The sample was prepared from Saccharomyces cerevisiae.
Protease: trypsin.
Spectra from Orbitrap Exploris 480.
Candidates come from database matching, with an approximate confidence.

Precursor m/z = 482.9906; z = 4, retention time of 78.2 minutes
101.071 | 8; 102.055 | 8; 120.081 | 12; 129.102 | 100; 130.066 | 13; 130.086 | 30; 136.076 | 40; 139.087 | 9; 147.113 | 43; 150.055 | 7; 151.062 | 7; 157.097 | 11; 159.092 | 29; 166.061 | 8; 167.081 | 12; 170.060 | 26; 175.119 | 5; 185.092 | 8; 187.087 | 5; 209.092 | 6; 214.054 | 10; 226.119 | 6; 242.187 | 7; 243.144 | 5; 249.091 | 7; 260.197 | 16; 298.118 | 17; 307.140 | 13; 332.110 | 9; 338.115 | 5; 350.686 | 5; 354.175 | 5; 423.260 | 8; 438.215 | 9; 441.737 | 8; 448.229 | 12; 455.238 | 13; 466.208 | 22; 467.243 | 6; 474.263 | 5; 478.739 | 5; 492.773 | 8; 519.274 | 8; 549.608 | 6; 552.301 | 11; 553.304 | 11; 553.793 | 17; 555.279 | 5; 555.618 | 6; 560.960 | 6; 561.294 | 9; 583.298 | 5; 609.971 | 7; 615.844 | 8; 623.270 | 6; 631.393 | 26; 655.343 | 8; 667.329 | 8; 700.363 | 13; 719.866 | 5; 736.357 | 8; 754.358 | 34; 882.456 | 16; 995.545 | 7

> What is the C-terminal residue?
Lysine [K].

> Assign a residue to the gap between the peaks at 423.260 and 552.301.
Subtraction gives 129.041, which matches the residue mass of glutamate (E) (129.043).

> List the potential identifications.
TM(ox)NKEWQLKSDEYLK
Confidence in the match: confident, 99%

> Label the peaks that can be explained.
{"101.071": "immonium Q", "102.055": "immonium E", "129.102": "y(1)-H2O", "130.086": "y(1)-NH3", "136.076": "immonium Y", "147.113": "y(1)", "159.092": "immonium W", "185.092": "b(2)-CH4SO", "242.187": "y(2)-H2O", "249.091": "b(2)", "260.197": "y(2)", "332.110": "internal-SDE", "423.260": "y(3)", "441.737": "y(7)²⁺", "478.739": "precursor-NH3⁴⁺", "552.301": "y(4)", "553.304": "y(9)-H2O²⁺", "553.793": "y(9)-NH3²⁺", "560.960": "y(13)³⁺", "561.294": "y(13)³⁺ 13C", "609.971": "y(14)³⁺", "655.343": "y(10)²⁺", "667.329": "y(5)", "719.866": "y(11)²⁺", "736.357": "y(6)-H2O", "754.358": "y(6)", "882.456": "y(7)", "995.545": "y(8)"}

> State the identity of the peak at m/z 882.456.
That peak, m/z 882.456, is y(7): the last 7 residues (KSDEYLK), charge 1+.

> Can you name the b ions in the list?
b2.

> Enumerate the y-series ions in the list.
y1, y2, y3, y4, y5, y6, y7, y8, y10, y11, y13 and y14.

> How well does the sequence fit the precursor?
Calculated m/z: 482.9910; error: -0.9 ppm.